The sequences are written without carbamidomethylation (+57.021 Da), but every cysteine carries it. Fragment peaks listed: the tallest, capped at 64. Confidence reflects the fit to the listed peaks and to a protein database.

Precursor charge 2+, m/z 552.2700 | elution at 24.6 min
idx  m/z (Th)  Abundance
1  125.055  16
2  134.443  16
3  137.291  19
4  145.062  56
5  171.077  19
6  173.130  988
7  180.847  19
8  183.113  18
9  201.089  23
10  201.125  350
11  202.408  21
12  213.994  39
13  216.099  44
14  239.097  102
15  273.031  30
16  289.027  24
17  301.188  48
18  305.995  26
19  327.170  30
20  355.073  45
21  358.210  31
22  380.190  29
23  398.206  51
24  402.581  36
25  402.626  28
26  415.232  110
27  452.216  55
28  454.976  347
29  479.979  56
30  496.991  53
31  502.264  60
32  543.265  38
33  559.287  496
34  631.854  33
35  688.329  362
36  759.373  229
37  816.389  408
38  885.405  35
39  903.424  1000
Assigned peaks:
int(SG) 145.062
a2 173.130
b2-H2O 183.113
int(AE) 201.089
b2 201.125
int(SGA) 216.099
y3 301.188
b4-H2O 327.170
y4 358.210
y9²⁺ 380.190
b5-H2O 398.206
y5 415.232
y11²⁺ 452.216
y6 502.264
parent-H2O²⁺ 543.265
y7 559.287
y8 688.329
y9 759.373
y10 816.389
y11-H2O 885.405
y11 903.424
First choice: SLSGAEGSGGGPK 90%
Chemical formula: C44H74N14O19 | Precursor mass error: -0.0 ppm | Measured neutral mass: 1102.525 Da | Residues whose order the peaks leave open: S1-L2, G11-K13

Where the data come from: The biological source of the sample is Homo sapiens. MS/MS fragmentation: HCD.